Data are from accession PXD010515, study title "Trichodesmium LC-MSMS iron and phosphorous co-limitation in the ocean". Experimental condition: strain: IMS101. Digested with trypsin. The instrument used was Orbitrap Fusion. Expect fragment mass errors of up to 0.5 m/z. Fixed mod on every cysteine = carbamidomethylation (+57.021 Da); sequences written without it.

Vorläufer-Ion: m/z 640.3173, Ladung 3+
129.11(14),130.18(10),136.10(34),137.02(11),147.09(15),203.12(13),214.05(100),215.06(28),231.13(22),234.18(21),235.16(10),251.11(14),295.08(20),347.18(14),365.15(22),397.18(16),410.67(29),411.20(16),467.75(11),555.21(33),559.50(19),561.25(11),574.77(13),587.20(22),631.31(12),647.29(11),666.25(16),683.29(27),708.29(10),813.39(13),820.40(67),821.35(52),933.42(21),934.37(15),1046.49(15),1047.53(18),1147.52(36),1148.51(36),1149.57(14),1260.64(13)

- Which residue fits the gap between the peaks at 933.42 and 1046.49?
  They sit 113.07 apart, and that matches leucine or isoleucine (L/I) (residue mass 113.08).

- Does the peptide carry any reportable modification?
  Yes. To report: oxidation on M2.

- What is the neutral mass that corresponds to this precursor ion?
  Subtract 1.00728 from the m/z and multiply the result by 3: 1917.930 Da.

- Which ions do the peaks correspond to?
  y1-H2O	129.11
immonium Y	136.10
y1	147.09
y2	234.18
b2	295.08
y3	397.18
y7²⁺	410.67
y5	555.21
y10²⁺	574.77
y11²⁺ or a5	631.31
y6-NH3	666.25
y6	683.29
y14²⁺	813.39
y7	820.40
y8	933.42
y8+i	934.37
y9	1046.49
y10	1147.52
y11	1260.64

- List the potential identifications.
  FM[+15.9949]NSYITLIHQSAYSK 0.99